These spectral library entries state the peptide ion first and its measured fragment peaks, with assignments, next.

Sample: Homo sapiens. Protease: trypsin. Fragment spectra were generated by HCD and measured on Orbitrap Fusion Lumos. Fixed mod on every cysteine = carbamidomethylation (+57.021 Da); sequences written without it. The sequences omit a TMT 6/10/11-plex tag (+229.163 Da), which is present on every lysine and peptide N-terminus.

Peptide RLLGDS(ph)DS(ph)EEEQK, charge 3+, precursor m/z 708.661
110.0712 : 761
188.1596 : 948
193.6393 : 1004 <b1^2>
213.0870 : 295
229.1667 : 265
230.1702 : 9999 <whole tag>
236.1837 : 579
240.0979 : 452
241.0818 : 466
242.0772 : 605
247.1967 : 1225
248.1808 : 1513
254.0773 : 372
292.7258 : 386
315.2593 : 304
331.2181 : 379
343.2544 : 443
343.7470 : 489
344.2494 : 1166
356.7550 : 842
369.2448 : 1280
376.2757 : 4534 <y1>
386.2714 : 748 <b1>
392.7476 : 1793 <b5^2>
433.2970 : 833
443.1513 : 357
448.7791 : 681
454.3336 : 651
472.2966 : 550
473.3276 : 352
482.3285 : 2405 <b2-17>
484.7713 : 1366 <b7-98^2>
486.3229 : 336 <y2-18>
487.3073 : 1323 <y2-17>
493.7765 : 404
504.3340 : 1723 <y2>
515.3398 : 323
519.2820 : 576
567.4172 : 304
569.8056 : 652
578.8111 : 354
583.8032 : 381
587.3233 : 3108
595.4121 : 1112 <b3-17>
598.3391 : 404
612.4393 : 253 <b3>
615.3661 : 689 <y3-18>
633.3760 : 1395 <y3>
634.3275 : 296
652.4329 : 741 <b4-17>
669.4602 : 354 <b4>
686.3920 : 413
686.4881 : 229
687.4725 : 241
744.4075 : 493 <y4-18>
762.4186 : 669 <y4>
767.4602 : 831 <b5-17>
784.4865 : 959 <b5>
927.4565 : 254
960.4809 : 231 <y6-98>
968.5341 : 399 <b7-98>
1037.5538 : 228
1038.5511 : 239
1166.5961 : 270
Estimated confidence: near certain

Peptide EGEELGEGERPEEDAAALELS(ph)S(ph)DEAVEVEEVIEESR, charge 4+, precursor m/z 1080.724
158.0922 : 1999 <y1-17>
175.1187 : 3195 <y1>
183.1125 : 1356
201.1232 : 2452 <internal VE-28>
227.1137 : 990
229.1182 : 4416 <internal VE>
230.1698 : 2566 <whole tag>
241.0815 : 1802 <internal EE-18>
243.1337 : 1201 <internal EL>
245.1244 : 1350 <y2-17>
254.0768 : 2644
259.0923 : 2788 <internal EE>
262.1508 : 7182 <y2>
282.0718 : 2229
331.2175 : 1656 <a1>
340.1510 : 920 <internal EVE-18>
358.1607 : 2961 <internal EVE>
359.2126 : 2020 <b1>
363.1658 : 1293
367.1602 : 1260
373.1830 : 917 <y3-18>
383.1197 : 1756
391.1932 : 2661 <y3>
411.1145 : 1379
454.1567 : 1734
478.1925 : 2683
482.1510 : 1340
487.2030 : 1030 <internal EVEE>
517.2819 : 1213 <a3>
520.2357 : 3664 <y4>
545.2762 : 2553 <b3>
567.2401 : 925
633.3202 : 3444 <y5>
646.3225 : 1229 <a4>
658.3196 : 1462 <b10^2>
674.3186 : 3484 <b4>
732.3879 : 2832 <y6>
771.3672 : 1147 <b12^2>
787.4031 : 1948 <b5>
844.4207 : 1413 <b6>
861.4308 : 2256 <y7>
884.8956 : 1217 <b14-17^2>
893.4014 : 6948 <b14^2>
893.9022 : 9999 <b14^2 M+1>
928.9205 : 4570 <b15^2>
950.4405 : 2147
964.4379 : 7280 <b16^2>
973.4651 : 2968 <b7>
985.9599 : 2546
990.4724 : 3813 <y8>
999.9568 : 5366 <b17^2>
1000.4584 : 7314 <b17^2 M+1>
1042.5004 : 1572
1056.4976 : 1511 <b18^2>
1056.9989 : 2140 <b18^2 M+1>
1089.5400 : 3571 <y9>
1107.5242 : 989
1121.0177 : 2357 <b19^2>
1159.5309 : 1185 <b9>
1200.5759 : 951 <y10-18>
1218.5840 : 3747 <y10>
1298.6022 : 1345 <b10-17>
1317.6503 : 2051 <y11>
1388.6932 : 1359 <y12>
Estimated confidence: near certain